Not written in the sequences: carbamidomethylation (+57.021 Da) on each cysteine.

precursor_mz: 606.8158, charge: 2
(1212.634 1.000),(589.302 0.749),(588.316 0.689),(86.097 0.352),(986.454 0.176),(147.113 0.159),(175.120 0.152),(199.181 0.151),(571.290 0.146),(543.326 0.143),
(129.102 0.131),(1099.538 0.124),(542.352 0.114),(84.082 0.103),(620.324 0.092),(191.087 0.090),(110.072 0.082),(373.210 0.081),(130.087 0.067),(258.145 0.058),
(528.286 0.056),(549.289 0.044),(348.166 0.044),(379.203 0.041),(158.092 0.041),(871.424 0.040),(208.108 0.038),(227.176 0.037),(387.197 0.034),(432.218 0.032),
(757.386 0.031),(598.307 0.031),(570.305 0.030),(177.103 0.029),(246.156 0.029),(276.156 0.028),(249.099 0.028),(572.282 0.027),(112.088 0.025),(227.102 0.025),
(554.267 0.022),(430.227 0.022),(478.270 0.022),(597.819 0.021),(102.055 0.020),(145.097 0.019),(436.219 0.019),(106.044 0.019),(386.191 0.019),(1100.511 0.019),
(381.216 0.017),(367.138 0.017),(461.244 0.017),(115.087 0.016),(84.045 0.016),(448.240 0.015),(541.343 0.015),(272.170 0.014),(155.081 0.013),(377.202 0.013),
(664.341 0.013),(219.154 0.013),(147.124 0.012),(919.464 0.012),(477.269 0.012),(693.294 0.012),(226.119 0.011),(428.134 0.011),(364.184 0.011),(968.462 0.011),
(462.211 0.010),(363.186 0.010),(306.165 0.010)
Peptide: ILDNHATATEK
Confidence in the match: firm, 99%
Close rivals: none
PTMs: none
Chemical formula: C51H85N15O19
Theoretical neutral mass: 1211.6146 Da
Precursor mass error: +2.0 ppm
Intensity explained: 32%
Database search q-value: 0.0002
Source protein: Apolipoprotein N-acyltransferase (lnt1, A0ABY3YTD8)
Residues: 273-283
Fragment ions: 86.097 -> immonium L/I; 986.454 -> y(9); 147.113 -> y(1); 199.181 -> a(2); 129.102 -> y(1)-H2O; 1099.538 -> y(10); 84.082 -> immonium K-NH3; 620.324 -> y(6); 110.072 -> immonium H; 130.087 -> y(1)-NH3; 258.145 -> y(2)-H2O; 549.289 -> y(5); 871.424 -> y(8); 227.176 -> b(2); 757.386 -> y(7); 598.307 -> p-NH3++; 276.156 -> y(2); 430.227 -> y(4)-H2O; 597.819 -> p-H2O++; 102.055 -> immonium E; 436.219 -> y(8)++; 367.138 -> int(DNH); 84.045 -> immonium E-H2O; 448.240 -> y(4); 377.202 -> y(3); 664.341 -> b(6); 919.464 -> b(9)-H2O

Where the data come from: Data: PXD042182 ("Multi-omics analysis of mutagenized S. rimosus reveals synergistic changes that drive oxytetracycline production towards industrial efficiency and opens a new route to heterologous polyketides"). Organism of origin: Streptomyces rimosus subsp. rimosus. Sample conditions: material: cells. The sample was digested using trypsin. What were the spectra measured on? Q Exactive HF. Where isotope peaks gave a fragment's charge, it was converted to its singly charged m/z.